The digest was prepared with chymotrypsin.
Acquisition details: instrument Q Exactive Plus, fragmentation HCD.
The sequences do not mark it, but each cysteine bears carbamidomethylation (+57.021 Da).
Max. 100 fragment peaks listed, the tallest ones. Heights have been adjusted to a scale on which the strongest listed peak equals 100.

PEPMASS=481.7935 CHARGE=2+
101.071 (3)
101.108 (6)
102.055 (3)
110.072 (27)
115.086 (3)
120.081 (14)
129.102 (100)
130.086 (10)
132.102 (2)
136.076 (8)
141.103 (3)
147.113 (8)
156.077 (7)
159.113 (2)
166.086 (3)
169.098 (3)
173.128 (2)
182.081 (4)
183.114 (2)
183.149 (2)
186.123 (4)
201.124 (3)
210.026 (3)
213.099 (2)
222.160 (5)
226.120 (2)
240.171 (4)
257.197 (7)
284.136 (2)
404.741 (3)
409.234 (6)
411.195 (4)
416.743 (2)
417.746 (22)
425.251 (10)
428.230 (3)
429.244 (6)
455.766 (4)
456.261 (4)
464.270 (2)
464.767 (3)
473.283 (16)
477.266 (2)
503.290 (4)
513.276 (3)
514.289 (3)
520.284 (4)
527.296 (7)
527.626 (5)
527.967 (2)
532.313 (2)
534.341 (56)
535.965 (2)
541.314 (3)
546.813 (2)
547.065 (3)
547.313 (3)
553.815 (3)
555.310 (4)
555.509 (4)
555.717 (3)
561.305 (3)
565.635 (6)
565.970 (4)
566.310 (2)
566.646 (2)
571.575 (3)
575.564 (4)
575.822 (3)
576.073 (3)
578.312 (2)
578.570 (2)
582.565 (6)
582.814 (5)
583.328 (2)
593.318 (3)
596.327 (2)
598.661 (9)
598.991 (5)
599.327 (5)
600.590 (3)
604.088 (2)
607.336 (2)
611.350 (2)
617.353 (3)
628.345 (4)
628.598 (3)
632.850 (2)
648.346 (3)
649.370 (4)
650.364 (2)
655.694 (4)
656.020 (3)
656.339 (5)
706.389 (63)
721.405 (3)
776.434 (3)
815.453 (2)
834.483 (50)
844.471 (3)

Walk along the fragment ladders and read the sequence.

Precursor m/z 481.7935 at 2+ works out to 961.572 Da neutral mass.

With water plus a proton (19.018) as the starting point, the y ladder from the C-terminus reads:
y1 132.102: +113.084 = L/I
y? 534.341: +402.239 = a gap, left open
y? 649.370: +115.029 = D
y? 706.389: +57.019 = G
y? 834.483: +128.094 = K
Subtracting the last y ion from MH+: 128.10 = K

The b ladder begins at 1.007 (a proton) and is read from the N-terminus:
b2 257.197: +256.190 = a mass that would fit K + K
b4 429.244: +172.047 = a mass that would fit D + G

Together the steps give KKGD{402.239}L, with each open stretch written as its mass. Read L as L or I.

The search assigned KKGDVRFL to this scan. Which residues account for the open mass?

- VRF: calculated 402.238, observed 402.239
Total: 961.571 Da calculated, 961.572 Da from the precursor.

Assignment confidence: high
Interpreted peaks: 706.389 = y6 | 534.341 = y4 | 834.483 = y7 | 417.746 = y7²⁺ | 473.283 = prec-NH3²⁺ | 120.081 = immonium F | 257.197 = b2 | 409.234 = y7-NH3²⁺ | 429.244 = b4 | 101.108 = a1 | 649.370 = y5 | 240.171 = b2-NH3 | 132.102 = y1